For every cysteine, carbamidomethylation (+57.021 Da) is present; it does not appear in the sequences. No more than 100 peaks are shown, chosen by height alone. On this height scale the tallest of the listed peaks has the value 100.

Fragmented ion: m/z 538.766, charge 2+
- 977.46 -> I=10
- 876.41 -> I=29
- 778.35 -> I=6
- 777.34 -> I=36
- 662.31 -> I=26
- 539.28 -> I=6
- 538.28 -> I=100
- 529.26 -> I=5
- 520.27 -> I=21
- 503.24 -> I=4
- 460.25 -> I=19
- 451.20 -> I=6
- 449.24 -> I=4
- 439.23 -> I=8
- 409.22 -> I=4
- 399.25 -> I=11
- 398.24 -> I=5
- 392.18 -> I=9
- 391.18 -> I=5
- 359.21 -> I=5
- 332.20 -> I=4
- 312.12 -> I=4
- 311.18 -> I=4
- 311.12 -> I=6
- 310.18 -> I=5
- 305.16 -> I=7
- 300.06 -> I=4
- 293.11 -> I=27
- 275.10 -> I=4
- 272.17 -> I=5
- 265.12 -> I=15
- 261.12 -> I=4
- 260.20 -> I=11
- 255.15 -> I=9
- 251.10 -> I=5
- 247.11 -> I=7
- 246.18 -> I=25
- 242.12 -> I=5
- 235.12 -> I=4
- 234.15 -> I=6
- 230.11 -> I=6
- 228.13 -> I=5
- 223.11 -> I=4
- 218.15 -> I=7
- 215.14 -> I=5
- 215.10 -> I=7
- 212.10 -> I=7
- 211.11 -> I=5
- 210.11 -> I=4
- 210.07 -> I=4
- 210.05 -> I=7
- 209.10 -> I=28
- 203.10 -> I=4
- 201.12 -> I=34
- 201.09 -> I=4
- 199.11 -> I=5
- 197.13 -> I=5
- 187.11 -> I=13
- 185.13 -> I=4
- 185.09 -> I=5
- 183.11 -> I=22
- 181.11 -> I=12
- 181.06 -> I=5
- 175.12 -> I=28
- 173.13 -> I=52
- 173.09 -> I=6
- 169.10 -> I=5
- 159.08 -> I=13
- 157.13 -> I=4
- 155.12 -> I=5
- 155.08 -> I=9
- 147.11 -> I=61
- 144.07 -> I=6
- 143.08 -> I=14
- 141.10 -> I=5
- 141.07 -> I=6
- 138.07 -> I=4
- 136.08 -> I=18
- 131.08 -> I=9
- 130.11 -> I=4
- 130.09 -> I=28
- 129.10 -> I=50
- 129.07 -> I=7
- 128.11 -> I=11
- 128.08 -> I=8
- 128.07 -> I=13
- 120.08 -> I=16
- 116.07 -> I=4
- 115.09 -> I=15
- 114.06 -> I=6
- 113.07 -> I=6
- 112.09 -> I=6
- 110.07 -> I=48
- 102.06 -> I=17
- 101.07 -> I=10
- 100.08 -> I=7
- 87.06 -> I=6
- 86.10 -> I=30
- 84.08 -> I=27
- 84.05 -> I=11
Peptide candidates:
#1 VTVDSDTSPR 0.99
Calculated monoisotopic mass: 1075.5146 Da
Intensity explained: 22%
Organism: Caenorhabditis elegans
Order not fixed by the main ion series: S5-D6
Peak labels:
112.09,immonium R-NH3
173.13,a2
175.12,y1
183.11,b2-H2O
201.12,b2
255.15,y2-NH3
272.17,y2
359.21,y3
460.25,y4
662.31,y6
777.34,y7
876.41,y8
977.46,y9

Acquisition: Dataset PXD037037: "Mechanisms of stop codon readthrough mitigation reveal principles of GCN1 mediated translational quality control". Species listed for the study: Caenorhabditis elegans and Homo sapiens. The protein sample was treated with trypsin for digestion. Fragmentation was carried out by HCD, with Q Exactive HF as the instrument.